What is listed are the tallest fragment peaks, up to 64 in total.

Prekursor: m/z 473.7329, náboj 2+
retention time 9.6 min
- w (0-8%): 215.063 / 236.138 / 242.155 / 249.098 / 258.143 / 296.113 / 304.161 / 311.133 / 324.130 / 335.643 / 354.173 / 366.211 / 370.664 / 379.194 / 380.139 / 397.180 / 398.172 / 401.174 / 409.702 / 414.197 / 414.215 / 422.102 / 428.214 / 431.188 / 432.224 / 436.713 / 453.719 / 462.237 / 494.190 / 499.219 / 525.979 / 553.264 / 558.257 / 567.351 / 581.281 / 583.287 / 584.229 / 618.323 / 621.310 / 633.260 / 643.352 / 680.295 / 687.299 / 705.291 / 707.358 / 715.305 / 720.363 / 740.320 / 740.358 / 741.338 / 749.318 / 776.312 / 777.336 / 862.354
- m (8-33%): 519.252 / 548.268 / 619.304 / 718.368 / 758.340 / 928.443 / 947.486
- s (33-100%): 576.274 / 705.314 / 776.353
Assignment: GLAEGSQER, probability 99%
Chemical formula: C37H63N13O16
Calculated mass: 945.4516 Da
Error: -0.3 ppm
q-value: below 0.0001
Source protein: Uncharacterized protein (CCNA_02290, A0A0H3C8P7)
Residues: 22-30
Measured neutral mass: 945.451 Da
Stretches of unproven order: G1-L2, E8-R9
Labelled peaks: y2 = 304.161 | y3 = 432.224 | y4 = 519.252 | y5 = 576.274 | y6 = 705.314 | y7 = 776.353 | b5 = 428.214 | y3-H2O = 414.215 | y5-H2O = 558.257 | y6-H2O = 687.299 | y7-H2O = 758.340 | y8-NH3(2+) = 436.713

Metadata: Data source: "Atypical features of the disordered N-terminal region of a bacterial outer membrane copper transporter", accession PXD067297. Taxonomy: Caulobacter vibrioides NA1000. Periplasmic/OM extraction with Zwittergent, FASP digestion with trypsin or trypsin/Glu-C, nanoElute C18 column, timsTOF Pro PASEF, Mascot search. Recorded for this sample: strain: NA1000; medium: PYE. The sample was digested using trypsin. The instrument in this experiment was timsTOF Pro.